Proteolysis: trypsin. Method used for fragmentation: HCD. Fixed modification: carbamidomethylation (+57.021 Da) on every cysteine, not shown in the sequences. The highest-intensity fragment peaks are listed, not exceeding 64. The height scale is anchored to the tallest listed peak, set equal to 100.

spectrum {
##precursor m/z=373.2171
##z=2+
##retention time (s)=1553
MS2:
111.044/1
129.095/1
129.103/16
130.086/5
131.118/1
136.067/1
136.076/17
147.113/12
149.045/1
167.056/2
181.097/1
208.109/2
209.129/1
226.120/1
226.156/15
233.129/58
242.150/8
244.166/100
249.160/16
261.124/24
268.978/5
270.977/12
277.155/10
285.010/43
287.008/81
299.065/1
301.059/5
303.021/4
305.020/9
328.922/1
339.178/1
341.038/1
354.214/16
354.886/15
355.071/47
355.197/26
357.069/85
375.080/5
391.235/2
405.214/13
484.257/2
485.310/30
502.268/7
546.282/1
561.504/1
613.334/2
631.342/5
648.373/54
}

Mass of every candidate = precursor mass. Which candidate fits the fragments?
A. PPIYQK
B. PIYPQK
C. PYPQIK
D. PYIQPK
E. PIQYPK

Candidate D, PYIQPK.

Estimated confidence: probable
Fragment assignments: 129.103 (y1-H2O), 130.086 (y1-NH3), 136.076 (Imm-Y), 147.113 (y1), 226.120 (int(QP)), 226.156 (y2-H2O), 233.129 (a2), 242.150 (int(IQ)), 244.166 (y2), 249.160 (int(YI-CO)), 261.124 (b2), 277.155 (int(YI)), 354.214 (y3-H2O), 355.197 (y3-NH3), 405.214 (int(YIQ)), 484.257 (b4-H2O), 485.310 (y4), 502.268 (b4), 631.342 (y5-NH3), 648.373 (y5)